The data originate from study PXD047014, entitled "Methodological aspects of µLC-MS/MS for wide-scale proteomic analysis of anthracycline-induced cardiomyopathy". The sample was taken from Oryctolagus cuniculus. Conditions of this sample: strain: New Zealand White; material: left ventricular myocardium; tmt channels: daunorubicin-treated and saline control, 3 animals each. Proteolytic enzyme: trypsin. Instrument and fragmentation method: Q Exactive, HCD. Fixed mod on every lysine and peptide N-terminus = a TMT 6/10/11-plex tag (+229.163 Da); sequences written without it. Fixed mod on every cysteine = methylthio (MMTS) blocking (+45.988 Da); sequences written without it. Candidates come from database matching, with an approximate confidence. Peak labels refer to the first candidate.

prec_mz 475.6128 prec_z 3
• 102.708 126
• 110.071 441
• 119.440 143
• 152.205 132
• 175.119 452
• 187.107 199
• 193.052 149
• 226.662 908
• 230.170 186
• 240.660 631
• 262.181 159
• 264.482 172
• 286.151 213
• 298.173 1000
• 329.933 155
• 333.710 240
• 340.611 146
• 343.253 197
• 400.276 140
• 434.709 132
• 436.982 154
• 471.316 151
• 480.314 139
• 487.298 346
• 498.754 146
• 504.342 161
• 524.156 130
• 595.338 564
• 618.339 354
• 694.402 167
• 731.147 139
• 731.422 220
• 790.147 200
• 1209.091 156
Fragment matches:
ion	m/z
y1+	175.12
y4+	487.30
y5+	618.34
y6+	731.42
b1+	343.25
b2+	480.31
b2++	240.66
b3+	595.34
b3++	298.17
b4+	694.40
y2-NH3+	286.15
H immonium	110.07
whole tag	230.17
ID: LHDVLMALQR (99%)
PTMs: only the fixed ones
Molecular formula: C60[13C]4H110N17[15N]O16S
Mass error: -0.5 ppm
Share of listed intensity explained: 55%
Backbone bonds with an ion: 7 of 9
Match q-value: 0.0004
Taxon: Oryctolagus cuniculus
Residues the ladder does not order: A7-Q9